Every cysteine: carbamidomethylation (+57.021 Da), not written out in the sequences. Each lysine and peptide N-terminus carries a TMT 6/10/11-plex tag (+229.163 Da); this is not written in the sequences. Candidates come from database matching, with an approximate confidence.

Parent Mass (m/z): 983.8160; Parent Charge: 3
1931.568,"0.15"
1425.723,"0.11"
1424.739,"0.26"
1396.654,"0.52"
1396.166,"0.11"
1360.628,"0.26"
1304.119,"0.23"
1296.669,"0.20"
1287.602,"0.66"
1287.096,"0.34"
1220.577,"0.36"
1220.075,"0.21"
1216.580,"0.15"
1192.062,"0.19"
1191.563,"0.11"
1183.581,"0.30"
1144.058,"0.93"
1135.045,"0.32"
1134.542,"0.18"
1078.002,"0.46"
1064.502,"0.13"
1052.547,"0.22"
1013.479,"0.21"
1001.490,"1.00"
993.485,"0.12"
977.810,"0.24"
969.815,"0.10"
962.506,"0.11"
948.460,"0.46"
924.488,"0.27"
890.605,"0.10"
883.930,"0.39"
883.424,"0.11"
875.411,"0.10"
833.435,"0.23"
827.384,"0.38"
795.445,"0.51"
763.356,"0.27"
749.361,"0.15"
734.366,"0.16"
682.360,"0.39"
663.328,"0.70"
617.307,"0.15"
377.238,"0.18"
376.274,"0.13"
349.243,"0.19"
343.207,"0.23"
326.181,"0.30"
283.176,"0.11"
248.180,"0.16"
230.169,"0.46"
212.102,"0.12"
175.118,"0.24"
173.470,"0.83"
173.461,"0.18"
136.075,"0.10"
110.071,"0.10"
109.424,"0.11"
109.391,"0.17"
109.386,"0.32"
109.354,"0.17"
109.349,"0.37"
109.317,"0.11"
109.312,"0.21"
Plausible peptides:
#1 FGGGDAVDREYEQLMQELGGGPAPAR (99%)
Calculated monoisotopic mass: 2948.4290 Da
Mass error: -0.9 ppm
Intensity explained: 75%
Bond coverage: 18 of 25
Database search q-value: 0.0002
From protein: Branchpoint-bridging protein (CTHT_0068240, G0SH06)
Location: 364-389
Protein's organism: Chaetomium thermophilum
Order taken from the database: G2-D5, R9-E10, P22-A23, P24-A25
Peak assignments: y18 2+ at 1001.490; y21 2+ at 1144.058; b5 at 663.328; y25 2+ isotope at 1287.602; b11 at 1396.654; y9 at 795.445; b8 at 948.460; whole tag at 230.169; b17 2+ at 1078.002; y8 at 682.360; b14 2+ at 883.930; b13 2+ at 827.384; b21 2+ isotope at 1220.577; y25 2+ at 1287.096; y21-H2O 2+ at 1135.045; y3-NH3 at 326.181; y12 at 1183.581; y10 at 924.488; b12 2+ at 763.356; y14 at 1424.739; parent-H2O 3+ at 977.810; y1 at 175.118; b7 at 833.435; y3 at 343.207; b23 2+ at 1304.119; y11 at 1052.547; b21 2+ at 1220.075; b16 2+ at 1013.479; y13 at 1296.669; b20 2+ isotope at 1192.062; a1 at 349.243; b1 at 377.238; b18 2+ at 1134.542; b6 at 734.366; b10 2+ at 617.307; b10-NH3 at 1216.580; internal GGP at 212.102; b20 2+ at 1191.563; Y immonium at 136.075; b14-NH3 2+ at 875.411

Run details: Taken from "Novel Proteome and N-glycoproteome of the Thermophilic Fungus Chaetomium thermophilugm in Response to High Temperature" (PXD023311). The biological source of the sample is Thermochaetoides thermophila. Enzymatic digestion was performed using trypsin. Fragmentation was carried out by HCD, with Q Exactive Plus as the instrument.